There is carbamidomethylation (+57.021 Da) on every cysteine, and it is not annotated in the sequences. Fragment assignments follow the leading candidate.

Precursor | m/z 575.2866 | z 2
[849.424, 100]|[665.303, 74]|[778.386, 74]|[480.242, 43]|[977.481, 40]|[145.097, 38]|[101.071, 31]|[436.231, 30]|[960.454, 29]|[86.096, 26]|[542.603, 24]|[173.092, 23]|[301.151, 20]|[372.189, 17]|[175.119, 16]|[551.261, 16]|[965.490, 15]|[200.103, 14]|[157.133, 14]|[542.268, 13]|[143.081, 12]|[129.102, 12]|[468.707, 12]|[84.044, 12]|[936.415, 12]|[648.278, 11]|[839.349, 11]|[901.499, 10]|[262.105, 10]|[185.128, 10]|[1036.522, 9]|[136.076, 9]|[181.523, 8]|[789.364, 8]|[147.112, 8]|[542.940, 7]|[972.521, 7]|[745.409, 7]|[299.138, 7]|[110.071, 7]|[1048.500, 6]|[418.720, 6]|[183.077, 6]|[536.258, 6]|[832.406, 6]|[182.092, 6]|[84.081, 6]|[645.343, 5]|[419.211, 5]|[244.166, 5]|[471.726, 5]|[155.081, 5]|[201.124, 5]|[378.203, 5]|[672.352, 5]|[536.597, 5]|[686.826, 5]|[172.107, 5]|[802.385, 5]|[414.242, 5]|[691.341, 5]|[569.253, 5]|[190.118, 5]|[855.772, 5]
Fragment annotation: {"84.044": "imm(Q-NH3)", "86.096": "imm(L/I)", "101.071": "imm(Q)", "145.097": "a2", "155.081": "b2-H2O", "157.133": "AI-CO internal", "172.107": "AQ-CO internal", "173.092": "b2", "175.119": "y1", "185.128": "AI internal", "200.103": "AQ internal", "301.151": "b3", "372.189": "b4", "436.231": "y3", "480.242": "y8-H2O++", "551.261": "y4", "648.278": "y5-NH3", "665.303": "y5", "778.386": "y6", "849.424": "y7", "960.454": "y8-NH3", "977.481": "y8"}
Proposed sequence: TAQAINDFNR
Confidence in the match: 99%
Mods: none; Calculated mass: 1148.5574 Da; Share of listed intensity explained: 66%; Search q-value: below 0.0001; From protein: Acetyl-CoA carboxylase ACC1 (ACC1, S8FE00); Residues: 2320-2329; Measured neutral mass: 1148.559 Da

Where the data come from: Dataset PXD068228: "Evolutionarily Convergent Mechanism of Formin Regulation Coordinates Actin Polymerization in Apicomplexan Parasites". Sample from Toxoplasma gondii ME49. For digestion, trypsin was used. The experiment used Orbitrap Eclipse as its mass spectrometer.